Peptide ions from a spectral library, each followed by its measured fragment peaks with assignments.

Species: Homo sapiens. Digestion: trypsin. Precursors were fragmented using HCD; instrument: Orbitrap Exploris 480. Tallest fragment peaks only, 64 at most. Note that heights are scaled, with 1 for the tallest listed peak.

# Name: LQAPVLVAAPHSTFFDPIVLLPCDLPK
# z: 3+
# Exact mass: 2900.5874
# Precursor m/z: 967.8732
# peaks
120.081[0.199] imm. F
129.102[0.148] y1-H2O
131.118[0.268]
136.076[0.209]
147.113[0.075] y1
159.092[0.076]
169.097[0.078] AP internal
169.133[0.172] PV-CO internal
175.119[0.099]
183.149[0.168] PI-CO internal
197.128[0.192] PV internal
201.124[0.069]
211.144[0.108] PI internal
225.123[0.172] b2-NH3
228.452[0.231]
228.484[0.345]
235.119[0.074] PH internal
238.069[0.089]
242.150[1.000] b2
244.166[0.347] y2
268.165[0.106] APV internal
272.172[0.085]
310.211[0.284] PVL internal
313.187[0.374] b3
316.096[0.107] PCD internal
321.049[0.082]
357.250[0.110] y3
379.200[0.076]
409.282[0.080] PVLV internal
419.241[0.085]
423.296[0.083] PIVL internal
429.181[0.108] LPCD internal
480.316[0.136] PVLVA internal
551.356[0.113] PVLVAA internal
622.388[0.104] b6
672.339[0.618] y6
691.863[0.077]
744.378[0.093]
785.420[0.269] y7
796.929[0.066]
832.343[0.188]
898.508[0.214] y8
899.500[0.081]
930.444[0.067]
974.449[0.089]
997.579[0.237] y9
998.570[0.079]
1020.043[0.145] y18++
1055.540[0.074] y19++
1141.592[0.088]
1186.587[0.095]
1207.717[0.305] y11
1254.651[0.071]
1295.208[0.120] y24++
1322.719[0.089] y12
1331.223[0.068]
1367.732[0.101]
1368.761[0.069]
1382.697[0.178]
1384.726[0.080]
1453.760[0.103]
1804.973[0.082] y16
1805.970[0.103] y16 M+1
2039.068[0.098] y18
Probability correct: 99%

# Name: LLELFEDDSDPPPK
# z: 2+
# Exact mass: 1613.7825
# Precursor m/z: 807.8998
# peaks
120.081[0.235] imm. F
126.055[0.047]
129.066[0.023]
129.102[0.153] y1-H2O
130.086[0.034] y1-NH3
136.076[0.142]
141.066[0.043]
147.113[0.064] y1
157.134[0.022]
159.092[0.030]
171.077[0.025]
173.128[0.029]
175.119[0.068]
183.113[0.025]
183.150[0.025]
185.165[0.028]
187.144[0.022]
195.112[0.052] PP internal
197.129[0.043]
199.180[0.304] a2
201.123[0.053]
215.139[0.130] LE-CO internal
227.176[0.285] b2
228.135[0.037]
228.476[0.082]
233.165[0.028] LF-CO internal
235.117[0.022]
238.082[0.031]
243.134[0.117] LE internal
244.165[0.105] y2
261.160[0.030] LF internal
277.118[0.037] FE internal
283.105[0.043]
284.172[0.026]
310.176[0.032]
341.218[0.193] y3
356.218[0.214] b3
390.202[0.040] ELF internal
438.271[1.000] y4
469.301[0.026] b4
503.287[0.024] LELF internal
577.307[0.048]
631.324[0.022]
745.385[0.023]
859.427[0.047]
866.435[0.037]
870.388[0.040] y8
906.464[0.023]
907.009[0.032]
907.489[0.025]
972.508[0.026]
999.424[0.065] y9
1000.415[0.031]
1015.039[0.023]
1056.549[0.042]
1064.537[0.023]
1067.535[0.024]
1087.548[0.039]
1146.494[0.083] y10
1153.602[0.058]
1154.581[0.022]
1259.584[0.035] y11
1318.645[0.022]
1388.626[0.029] y12
Probability correct: 99%